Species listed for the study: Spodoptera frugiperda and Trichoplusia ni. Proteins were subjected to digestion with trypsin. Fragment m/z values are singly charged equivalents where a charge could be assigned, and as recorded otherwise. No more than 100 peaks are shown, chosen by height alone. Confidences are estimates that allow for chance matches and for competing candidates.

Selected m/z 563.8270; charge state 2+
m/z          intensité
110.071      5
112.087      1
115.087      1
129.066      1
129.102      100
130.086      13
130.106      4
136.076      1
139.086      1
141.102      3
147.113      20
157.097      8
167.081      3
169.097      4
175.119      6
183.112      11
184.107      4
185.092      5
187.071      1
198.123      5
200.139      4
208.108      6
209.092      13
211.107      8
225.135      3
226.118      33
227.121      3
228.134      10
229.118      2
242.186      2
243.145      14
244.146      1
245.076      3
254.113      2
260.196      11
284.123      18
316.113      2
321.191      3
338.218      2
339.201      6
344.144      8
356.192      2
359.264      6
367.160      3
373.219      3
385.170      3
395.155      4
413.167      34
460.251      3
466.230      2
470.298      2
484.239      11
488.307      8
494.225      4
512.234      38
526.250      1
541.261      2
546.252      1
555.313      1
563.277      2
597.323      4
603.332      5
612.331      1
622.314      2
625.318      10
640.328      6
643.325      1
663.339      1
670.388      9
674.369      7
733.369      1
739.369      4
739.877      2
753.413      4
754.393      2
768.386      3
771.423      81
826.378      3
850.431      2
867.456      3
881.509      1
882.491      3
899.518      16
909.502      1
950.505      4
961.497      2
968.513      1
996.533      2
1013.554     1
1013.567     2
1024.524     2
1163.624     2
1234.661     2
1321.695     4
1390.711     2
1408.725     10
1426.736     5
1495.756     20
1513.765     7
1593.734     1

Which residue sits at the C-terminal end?
Lysine, K.

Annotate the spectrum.
147.113 y1, 260.196 y2, 359.264 y3, 488.307 y4, 603.332 y5, 674.369 y6, 771.423 y7, 899.518 y8, 1013.567 y9, 228.134 b2, 768.386 b7, 867.456 b8, 129.102 y1-18, 130.086 y1-17, 242.186 y2-18, 470.298 y4-18, 753.413 y7-18, 754.393 y7-17, 881.509 y8-18, 882.491 y8-17, 996.533 y9-17, 211.107 b2-17, 338.218 b3-18, 339.201 b3-17, 622.314 b6-17, 850.431 b8-17, 200.139 a2, 555.313 parent-17^2, 284.123 int PAD, 316.113 int ADE, 344.144 int DEV, 413.167 int PADE, 512.234 int PADEV, 625.318 int PADEVI, 130.106 y1-18+i

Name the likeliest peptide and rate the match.
LNKPADEVIK, 99%